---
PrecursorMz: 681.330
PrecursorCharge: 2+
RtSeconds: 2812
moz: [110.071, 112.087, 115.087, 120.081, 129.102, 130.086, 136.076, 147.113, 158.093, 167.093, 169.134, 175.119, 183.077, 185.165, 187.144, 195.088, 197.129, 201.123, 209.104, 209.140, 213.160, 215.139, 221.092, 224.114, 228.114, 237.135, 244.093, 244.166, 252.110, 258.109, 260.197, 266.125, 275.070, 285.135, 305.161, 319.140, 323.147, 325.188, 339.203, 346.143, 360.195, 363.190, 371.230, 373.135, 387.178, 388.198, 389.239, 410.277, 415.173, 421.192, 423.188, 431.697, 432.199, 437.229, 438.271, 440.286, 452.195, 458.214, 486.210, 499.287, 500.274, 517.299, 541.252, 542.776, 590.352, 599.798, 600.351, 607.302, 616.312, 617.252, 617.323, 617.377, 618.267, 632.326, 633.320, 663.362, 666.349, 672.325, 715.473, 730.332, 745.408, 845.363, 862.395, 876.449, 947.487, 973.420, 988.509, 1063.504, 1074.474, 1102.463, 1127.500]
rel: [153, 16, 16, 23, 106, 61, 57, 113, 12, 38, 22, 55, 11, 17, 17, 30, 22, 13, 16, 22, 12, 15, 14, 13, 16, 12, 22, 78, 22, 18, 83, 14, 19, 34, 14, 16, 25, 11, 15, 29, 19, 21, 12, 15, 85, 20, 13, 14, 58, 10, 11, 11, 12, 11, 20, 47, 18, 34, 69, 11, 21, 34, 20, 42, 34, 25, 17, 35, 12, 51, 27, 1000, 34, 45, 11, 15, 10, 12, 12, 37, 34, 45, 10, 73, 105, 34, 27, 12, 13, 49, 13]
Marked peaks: y1 +K 147.11 | y2 +L 260.20 | y3 +E 389.24 | y4 +Q 517.30 | y5 +D 632.33 | y6 +I 745.41 | y7 +M 876.45 | y8 +A 947.49 | y9++ +H 542.78 | y11++ +GG 599.80 | b2 +YG 221.09 | b4 +GH 415.17 | b5 +A 486.21 | b6 +M 617.25 | b7 +I 730.33 | b8 +D 845.36 | b8++ 423.19 | b9 +Q 973.42 | b10 +E 1102.46 | y1-H2O 129.10 | y1-NH3 130.09 | y3-H2O 371.23 | y4-H2O 499.29 | y4-NH3 500.27 | a4 387.18 | a5 458.21 | a10 1074.47 | precursor-H2O++ 672.33 | internal-GGH 252.11 | internal-GHA 266.13 | internal-GGHA 323.15 | internal-DQE 373.14 | imm. H 110.07 | imm. Y 136.08
Suggested sequence: YGGHAMIDQELK
Confidence in the match: near certain
PTMs: none
Formula: C59H92N16O19S
Share of listed intensity explained: 42%
Bond coverage: 11 of 11
Observed mass: 1360.645 Da
Residues the ladder does not order: none

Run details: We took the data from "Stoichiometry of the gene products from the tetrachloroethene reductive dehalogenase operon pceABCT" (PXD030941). Taxon: Dehalobacter restrictus. The peptides come from proteins digested with trypsin. Note that the data were acquired on Orbitrap Exploris 480 with HCD fragmentation.